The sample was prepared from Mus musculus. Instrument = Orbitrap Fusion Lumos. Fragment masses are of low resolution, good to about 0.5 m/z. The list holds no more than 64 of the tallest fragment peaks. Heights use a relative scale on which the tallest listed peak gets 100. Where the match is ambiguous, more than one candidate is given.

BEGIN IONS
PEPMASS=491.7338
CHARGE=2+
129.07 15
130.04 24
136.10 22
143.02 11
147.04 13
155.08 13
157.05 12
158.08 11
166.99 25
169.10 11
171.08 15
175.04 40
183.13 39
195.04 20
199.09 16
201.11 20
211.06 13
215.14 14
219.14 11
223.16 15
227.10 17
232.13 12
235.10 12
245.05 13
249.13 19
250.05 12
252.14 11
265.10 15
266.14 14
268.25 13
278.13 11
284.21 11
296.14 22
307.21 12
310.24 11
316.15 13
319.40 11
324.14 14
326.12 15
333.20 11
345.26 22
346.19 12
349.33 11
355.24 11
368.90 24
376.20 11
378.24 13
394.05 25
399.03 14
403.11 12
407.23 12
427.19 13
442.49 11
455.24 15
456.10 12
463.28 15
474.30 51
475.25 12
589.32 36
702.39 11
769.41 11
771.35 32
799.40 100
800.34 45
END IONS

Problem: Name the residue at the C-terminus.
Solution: That is arginine (R).

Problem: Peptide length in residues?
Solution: 8 residues long.

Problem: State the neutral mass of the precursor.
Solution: 981.453 Da, from (m/z − 1.00728) × 2.

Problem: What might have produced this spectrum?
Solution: LS[Phospho]LDELGR
Confidence: very strong, 99%
Competing matches: none found

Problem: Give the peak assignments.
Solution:
| m/z | ion |
|---|---|
| 175.04 | y1 |
| 183.13 | b2-H3PO4 |
| 215.14 | y2-NH3 |
| 232.13 | y2 |
| 296.14 | b3-H3PO4 |
| 345.26 | y3 |
| 376.20 | b3-H2O |
| 474.30 | y4 |
| 475.25 | y4 isotope |
| 589.32 | y5 |
| 702.39 | y6 |
| 771.35 | y7-H3PO4 |

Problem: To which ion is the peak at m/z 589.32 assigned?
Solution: The peak at m/z 589.32 is y5: the last 5 residues (DELGR), charge 1+.

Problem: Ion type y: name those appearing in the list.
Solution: y1, y2, y3, y4, y5 and y6.

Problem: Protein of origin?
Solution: Sodium/potassium-transporting ATPase subunit alpha-2 (Atp1a2, Q6PIE5), residues 44 to 51.